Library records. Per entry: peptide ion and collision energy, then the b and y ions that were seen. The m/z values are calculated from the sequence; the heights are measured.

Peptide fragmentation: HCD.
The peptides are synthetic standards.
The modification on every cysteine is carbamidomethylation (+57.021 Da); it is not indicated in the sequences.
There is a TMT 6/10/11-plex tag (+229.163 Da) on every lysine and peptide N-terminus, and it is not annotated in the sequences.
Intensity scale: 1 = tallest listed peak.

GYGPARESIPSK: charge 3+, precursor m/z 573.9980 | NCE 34
280.684, 0.25 = y3²⁺
287.192, 0.06 = b1
376.276, 0.13 = y1
416.237, 0.17 = b6²⁺
450.255, 0.08 = b2
463.308, 0.14 = y2
480.759, 0.09 = b7²⁺
507.276, 0.17 = b3
524.275, 0.14 = b8²⁺
558.832, 0.01 = y8²⁺
560.361, 1.00 = y3
580.817, 0.13 = b9²⁺
607.359, 0.02 = y9²⁺
629.343, 0.02 = b10²⁺
635.869, 0.06 = y10²⁺
672.859, 0.02 = b11²⁺
673.445, 0.05 = y4
675.366, 0.10 = b5
717.401, 0.04 = y11²⁺
760.477, 0.07 = y5
889.519, 0.04 = y6
1160.626, 0.03 = b9

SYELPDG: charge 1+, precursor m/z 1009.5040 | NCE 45
288.119, 0.09 = y3
317.202, 0.29 = b1
480.266, 0.25 = b2
609.308, 1.00 = b3
722.392, 0.15 = b4
934.472, 0.03 = b6

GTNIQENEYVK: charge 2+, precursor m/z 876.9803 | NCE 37
287.192, 0.20 = b1
376.276, 1.00 = y1
388.239, 0.20 = b2
475.344, 0.35 = y2
502.282, 0.79 = b3
615.366, 0.46 = b4
638.407, 0.38 = y3
743.425, 0.43 = b5
767.450, 0.16 = y4
872.468, 0.30 = b6
881.493, 0.25 = y5
986.510, 0.22 = b7
1010.536, 0.19 = y6
1115.553, 0.39 = b8
1138.594, 0.19 = y7
1278.616, 0.23 = b9
1365.721, 0.05 = y9
1377.685, 0.12 = b10
1466.769, 0.02 = y10

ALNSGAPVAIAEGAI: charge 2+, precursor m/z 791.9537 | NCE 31
132.102, 0.05 = y1
203.139, 0.04 = y2
260.160, 0.04 = y3
301.207, 0.01 = b1
389.203, 0.04 = y4
414.291, 0.03 = b2
460.240, 0.06 = y5
528.334, 0.04 = b3
615.366, 0.03 = b4
672.388, 0.06 = b5
743.425, 1.00 = b6
840.483, 0.04 = y9
939.546, 0.21 = b8
1010.583, 0.56 = b9
1123.667, 0.22 = b10
1194.704, 0.06 = b11
1323.747, 0.01 = b12

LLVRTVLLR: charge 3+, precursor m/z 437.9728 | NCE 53
175.119, 0.82 = y1
288.203, 0.12 = y2
343.254, 1.00 = b1
356.258, 0.18 = b4²⁺
401.287, 0.13 = y3
406.781, 0.05 = b5²⁺
456.338, 0.55 = b2
500.355, 0.08 = y4
555.407, 0.14 = b3
601.403, 0.08 = y5

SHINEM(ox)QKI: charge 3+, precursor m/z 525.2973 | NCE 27
227.634, 0.05 = b2²⁺
284.176, 0.11 = b3²⁺
309.213, 0.07 = y3²⁺
341.198, 0.82 = b4²⁺
382.731, 0.25 = y4²⁺
405.719, 1.00 = b5²⁺
454.261, 0.73 = b2
479.237, 0.98 = b6²⁺
489.360, 0.77 = y2
543.266, 0.55 = b7²⁺
560.815, 0.11 = y7²⁺
567.345, 0.59 = b3
617.418, 0.80 = y3
681.388, 0.30 = b4
764.454, 0.30 = y4
810.431, 0.14 = b5
893.496, 0.20 = y5
1007.539, 0.07 = y6

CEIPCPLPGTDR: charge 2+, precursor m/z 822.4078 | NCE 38
175.119, 0.47 = y1
290.146, 0.02 = y2
390.201, 0.25 = b1
391.194, 0.03 = y3
448.215, 0.02 = y4
519.243, 1.00 = b2
545.268, 0.24 = y5
632.328, 0.57 = b3
658.352, 0.05 = y6
729.380, 0.03 = b4
755.405, 0.14 = y7
889.411, 0.16 = b5
915.435, 0.04 = y8
1012.488, 0.49 = y9
1099.548, 0.07 = b7
1125.572, 0.13 = y10
1254.615, 0.04 = y11
1469.697, 0.03 = b11

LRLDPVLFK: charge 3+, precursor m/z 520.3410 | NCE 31
364.237, 1.00 = b4²⁺
376.276, 0.03 = y1
462.297, 0.02 = b6²⁺
518.839, 0.02 = b7²⁺
523.344, 0.05 = y2
636.428, 0.05 = y3
727.466, 0.01 = b4
832.549, 0.36 = y5

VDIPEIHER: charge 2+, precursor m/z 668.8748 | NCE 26
175.119, 0.55 = y1
329.239, 0.21 = b1
444.266, 1.00 = b2
517.298, 0.16 = b7²⁺
554.305, 0.45 = y4
557.350, 0.40 = b3
581.819, 0.15 = b8²⁺
780.400, 0.48 = y6
783.445, 0.44 = b5
893.484, 0.83 = y7
896.529, 0.22 = b6
1008.511, 0.29 = y8
1162.631, 0.28 = b8

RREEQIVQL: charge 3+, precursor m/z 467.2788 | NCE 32
132.102, 0.18 = y1
260.160, 0.04 = y2
271.690, 0.03 = b2²⁺
336.211, 0.02 = b3²⁺
400.732, 0.08 = b4²⁺
464.762, 0.45 = b5²⁺
521.304, 0.83 = b6²⁺
542.372, 0.01 = b2
570.838, 1.00 = b7²⁺
634.867, 0.49 = b8²⁺